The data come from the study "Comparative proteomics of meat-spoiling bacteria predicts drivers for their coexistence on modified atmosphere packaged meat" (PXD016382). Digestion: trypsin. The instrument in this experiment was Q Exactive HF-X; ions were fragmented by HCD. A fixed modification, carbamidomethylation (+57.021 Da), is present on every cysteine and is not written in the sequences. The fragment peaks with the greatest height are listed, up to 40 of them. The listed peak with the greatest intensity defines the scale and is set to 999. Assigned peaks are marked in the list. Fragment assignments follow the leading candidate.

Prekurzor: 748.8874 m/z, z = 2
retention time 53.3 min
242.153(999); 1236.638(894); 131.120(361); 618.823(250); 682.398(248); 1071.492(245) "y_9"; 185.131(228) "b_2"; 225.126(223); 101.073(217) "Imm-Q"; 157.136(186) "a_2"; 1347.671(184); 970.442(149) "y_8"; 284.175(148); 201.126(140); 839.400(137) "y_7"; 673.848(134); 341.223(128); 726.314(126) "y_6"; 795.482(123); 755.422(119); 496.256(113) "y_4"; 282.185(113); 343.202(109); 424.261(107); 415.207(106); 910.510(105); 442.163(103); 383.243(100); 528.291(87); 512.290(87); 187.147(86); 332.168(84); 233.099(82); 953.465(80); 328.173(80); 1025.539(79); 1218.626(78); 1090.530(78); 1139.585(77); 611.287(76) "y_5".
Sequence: AILQTMIDDSYAR, 0.99
Mods: none | Matched intensity: 21% | Backbone bonds with an ion: 7 of 12 | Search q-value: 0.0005 | Protein: Signal peptide peptidase SppA (sppA, A0AAW9K6V7) | Taxon: Carnobacterium maltaromaticum | Order not shown by the fragments: A1-I2, L3-Q4, S10-R13